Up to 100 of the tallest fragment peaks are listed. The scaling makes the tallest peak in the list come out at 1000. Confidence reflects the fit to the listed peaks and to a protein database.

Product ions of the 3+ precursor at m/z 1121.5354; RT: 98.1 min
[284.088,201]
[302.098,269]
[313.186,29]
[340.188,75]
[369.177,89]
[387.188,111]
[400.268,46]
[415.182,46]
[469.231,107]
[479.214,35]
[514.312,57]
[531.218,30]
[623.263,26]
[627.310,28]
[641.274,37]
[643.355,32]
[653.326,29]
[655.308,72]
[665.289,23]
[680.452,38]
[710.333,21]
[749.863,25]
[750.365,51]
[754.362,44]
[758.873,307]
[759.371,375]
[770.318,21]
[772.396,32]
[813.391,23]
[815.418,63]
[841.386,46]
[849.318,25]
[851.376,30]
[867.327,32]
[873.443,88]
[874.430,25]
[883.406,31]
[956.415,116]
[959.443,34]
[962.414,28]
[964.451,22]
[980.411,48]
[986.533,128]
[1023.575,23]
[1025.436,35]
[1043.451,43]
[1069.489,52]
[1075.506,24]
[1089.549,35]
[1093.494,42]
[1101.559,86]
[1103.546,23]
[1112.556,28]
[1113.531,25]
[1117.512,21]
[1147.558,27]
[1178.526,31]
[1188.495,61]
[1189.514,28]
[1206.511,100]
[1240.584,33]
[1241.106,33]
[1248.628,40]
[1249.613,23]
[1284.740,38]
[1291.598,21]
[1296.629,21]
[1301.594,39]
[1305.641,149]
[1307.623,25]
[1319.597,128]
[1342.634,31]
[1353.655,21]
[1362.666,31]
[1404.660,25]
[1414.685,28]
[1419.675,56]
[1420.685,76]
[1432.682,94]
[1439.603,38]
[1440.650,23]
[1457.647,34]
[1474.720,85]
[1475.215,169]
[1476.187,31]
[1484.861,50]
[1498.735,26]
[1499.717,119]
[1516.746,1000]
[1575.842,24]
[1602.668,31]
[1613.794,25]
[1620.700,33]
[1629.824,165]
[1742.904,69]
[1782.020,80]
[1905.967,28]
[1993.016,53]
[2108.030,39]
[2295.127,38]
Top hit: EGDIPEIEWWDSYIIPNGFDLTEENPKR
Confidence: high, 99%
Other contenders: none in contention
Modified residues: none | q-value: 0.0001 | Protein match: U4/U6 small nuclear ribonucleoprotein Prp3 (PRPF3, O43395) | Protein positions: 381-408
Ion assignments:
1516.746,y13
759.371,y13^2+ 13C
758.873,y13^2+
302.098,b3
284.088,b3-H2O
1475.215,y24^2+ 13C
1629.824,y14
1305.641,y11
986.533,y8
1499.717,y13-NH3
387.188,a4
469.231,internal-PEIE
873.443,y7
1101.559,y9
1474.720,y24^2+
1420.685,y12 13C
340.188,internal-IPE
655.308,internal-PEIEW
1742.904,y15
815.418,y14^2+
514.312,y4
1419.675,y12
1993.016,y17
1069.489,b9
750.365,y13-NH3^2+
841.386,internal-PEIEWW
415.182,b4
400.268,y3
754.362,b7
1248.628,y10
2108.030,y18
1439.603,b12-H2O
641.274,b6
479.214,internal-DSYI
1457.647,b12
1240.584,y20^2+
1620.700,b13
772.396,y6
643.355,y5
883.406,b8
1602.668,b13-H2O
531.218,internal-PNGFD
653.326,y11^2+
1905.967,y16
1147.558,y19^2+
1498.735,y13-H2O
623.263,b6-H2O
749.863,y13-H2O^2+
1296.629,y21-NH3^2+
710.333,y12^2+

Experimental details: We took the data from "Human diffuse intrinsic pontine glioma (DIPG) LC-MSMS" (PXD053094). Organism of origin: Homo sapiens. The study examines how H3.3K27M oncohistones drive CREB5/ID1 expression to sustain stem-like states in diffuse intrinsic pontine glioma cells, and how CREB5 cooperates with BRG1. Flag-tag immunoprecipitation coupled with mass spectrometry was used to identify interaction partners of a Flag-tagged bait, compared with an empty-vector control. Sample conditions: material: anti-Flag immunoprecipitate from whole-cell lysate; extract: Flag affinity pull-down, SDS-PAGE gel bands. The sample was digested using trypsin. These are HCD spectra acquired on Q Exactive HF.